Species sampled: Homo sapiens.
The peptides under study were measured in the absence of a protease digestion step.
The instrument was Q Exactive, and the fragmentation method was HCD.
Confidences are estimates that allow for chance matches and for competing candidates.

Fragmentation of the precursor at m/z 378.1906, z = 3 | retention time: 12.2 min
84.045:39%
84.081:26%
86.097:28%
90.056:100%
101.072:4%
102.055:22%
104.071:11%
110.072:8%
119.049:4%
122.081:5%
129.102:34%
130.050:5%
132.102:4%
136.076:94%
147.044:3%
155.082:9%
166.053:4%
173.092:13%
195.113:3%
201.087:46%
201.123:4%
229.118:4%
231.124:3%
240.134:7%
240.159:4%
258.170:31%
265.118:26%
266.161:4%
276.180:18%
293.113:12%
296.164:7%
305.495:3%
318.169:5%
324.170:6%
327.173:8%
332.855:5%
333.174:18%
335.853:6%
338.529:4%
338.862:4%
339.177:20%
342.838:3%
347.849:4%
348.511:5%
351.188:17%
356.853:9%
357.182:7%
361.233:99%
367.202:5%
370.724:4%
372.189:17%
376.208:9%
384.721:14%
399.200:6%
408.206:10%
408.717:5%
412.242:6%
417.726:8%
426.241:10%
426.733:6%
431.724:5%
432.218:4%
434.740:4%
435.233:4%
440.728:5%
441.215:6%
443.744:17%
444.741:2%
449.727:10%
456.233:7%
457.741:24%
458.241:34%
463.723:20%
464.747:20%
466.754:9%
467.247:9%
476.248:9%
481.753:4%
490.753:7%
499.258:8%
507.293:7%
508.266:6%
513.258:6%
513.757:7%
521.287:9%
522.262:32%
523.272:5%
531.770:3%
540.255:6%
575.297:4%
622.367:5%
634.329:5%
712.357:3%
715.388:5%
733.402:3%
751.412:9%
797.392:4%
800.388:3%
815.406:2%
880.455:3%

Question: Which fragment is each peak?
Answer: 90.056 y1 +A; 318.169 y3 +VE; 712.357 y6 +HKE; 293.113 b2 +YE; 815.406 b6; 408.206 b6++; 457.741 b7++ +V; 522.262 b8++ +E; 201.087 y2-H2O; 476.248 y8-H2O++; 540.255 b4-H2O; 797.392 b6-H2O; 399.200 b6-H2O++; 513.258 b8-H2O++; 265.118 a2; 372.189 prec-H2O+++; 84.045 Imm-E-H2O; 84.081 Imm-K-NH3; 102.055 Imm-E; 110.072 Imm-H; 136.076 Imm-Y; 513.757 b8-H2O++ isotope

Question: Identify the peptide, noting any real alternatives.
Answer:
1. YEKHKEVEA	probable

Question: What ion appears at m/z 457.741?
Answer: The m/z 457.741 peak is b7++, meaning the first 7 residues (YEKHKEV), charge 2+.

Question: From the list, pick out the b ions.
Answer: b2, b6, b7 and b8.

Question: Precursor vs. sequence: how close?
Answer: Theoretical m/z 378.1926; mass error -5.3 ppm.